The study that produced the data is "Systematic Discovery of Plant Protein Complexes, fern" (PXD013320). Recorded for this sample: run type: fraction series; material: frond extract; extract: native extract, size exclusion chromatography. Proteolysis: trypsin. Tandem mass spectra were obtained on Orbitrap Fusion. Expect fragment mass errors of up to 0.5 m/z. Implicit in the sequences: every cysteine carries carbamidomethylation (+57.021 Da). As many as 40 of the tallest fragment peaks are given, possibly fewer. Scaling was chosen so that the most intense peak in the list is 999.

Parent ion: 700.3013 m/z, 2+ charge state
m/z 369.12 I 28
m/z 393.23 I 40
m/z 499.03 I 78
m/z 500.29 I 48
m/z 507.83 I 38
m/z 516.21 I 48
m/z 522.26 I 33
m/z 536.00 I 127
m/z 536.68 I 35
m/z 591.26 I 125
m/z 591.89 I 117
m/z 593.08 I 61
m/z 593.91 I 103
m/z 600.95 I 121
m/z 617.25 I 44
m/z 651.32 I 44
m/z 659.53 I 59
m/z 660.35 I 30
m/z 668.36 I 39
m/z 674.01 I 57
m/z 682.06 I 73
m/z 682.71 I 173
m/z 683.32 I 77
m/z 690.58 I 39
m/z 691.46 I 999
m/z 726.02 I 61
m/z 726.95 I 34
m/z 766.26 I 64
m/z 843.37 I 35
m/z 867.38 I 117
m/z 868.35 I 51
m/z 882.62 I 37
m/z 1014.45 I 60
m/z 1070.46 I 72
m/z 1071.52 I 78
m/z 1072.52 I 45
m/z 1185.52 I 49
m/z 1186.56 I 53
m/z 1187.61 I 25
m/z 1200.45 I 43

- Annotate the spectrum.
  393.23 -> y3; 522.26 -> y4; 651.32 -> y5; 766.26 -> y6; 867.38 -> y7; 1014.45 -> y8; 507.83 -> y8 2+; 1200.45 -> y9; 600.95 -> y9 2+; 591.89 -> y9-H2O 2+; 369.12 -> b3-NH3; 516.21 -> b4-NH3; 617.25 -> b5-NH3; 691.46 -> precursor-H2O 2+; 868.35 -> y7 M+1

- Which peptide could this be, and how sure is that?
  QAWM(ox)TDEEFAR
Confidence: confident

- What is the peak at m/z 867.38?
  m/z 867.38 is labelled y7, which refers to the last 7 residues (TDEEFAR), charge 1+.